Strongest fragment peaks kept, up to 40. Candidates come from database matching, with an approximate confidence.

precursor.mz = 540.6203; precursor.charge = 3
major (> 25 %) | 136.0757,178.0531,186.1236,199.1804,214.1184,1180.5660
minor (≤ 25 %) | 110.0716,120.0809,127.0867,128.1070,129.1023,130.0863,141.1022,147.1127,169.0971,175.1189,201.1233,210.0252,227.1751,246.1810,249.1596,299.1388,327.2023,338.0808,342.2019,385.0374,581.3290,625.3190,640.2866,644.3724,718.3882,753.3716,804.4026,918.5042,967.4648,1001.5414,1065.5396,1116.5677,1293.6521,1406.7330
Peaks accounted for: Imm-H 110.0716, y1-H2O 129.1023, y1-NH3 130.0863, Imm-Y 136.0757, y1 147.1127, a2 186.1236, internal-LI-CO 199.1804, internal-SI 201.1233, b2 214.1184, internal-LI 227.1751, y2 246.1810, b3 327.2023, internal-LID 342.2019, y5 581.3290, y6 718.3882, y8 918.5042, y9-CH4SO 1001.5414, y9 1065.5396, y10-CH4SO 1116.5677, y10 1180.5660, y11 1293.6521, y12 1406.7330
Sequence: NVLIDM[Oxidation]SIHTAYVK
Probability correct: 0.99
Elemental formula: C72H118N18O22S
Monoisotopic mass: 1618.8389 Da
Mass error: +0.1 ppm
Matched intensity: 62%
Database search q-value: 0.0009
Measured neutral mass: 1618.839 Da
Order taken from the database: N1-V2, S7-I8, T10-Y12

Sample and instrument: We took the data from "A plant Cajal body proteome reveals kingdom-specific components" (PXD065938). In terms of species, the sample is from Nicotiana benthamiana. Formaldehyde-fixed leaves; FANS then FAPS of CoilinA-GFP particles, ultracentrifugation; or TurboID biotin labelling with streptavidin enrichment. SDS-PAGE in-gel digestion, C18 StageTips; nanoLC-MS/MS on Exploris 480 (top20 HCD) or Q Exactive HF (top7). The sample: material: leaf; extract: streptavidin-enriched biotinylated proteins; treatment: biotin labelling; method: Q Exactive HF, top7; pooled peak list. The protease here was trypsin. Peaks come from MaxQuant's processed lists, in which most multiply charged fragments are given as 1+.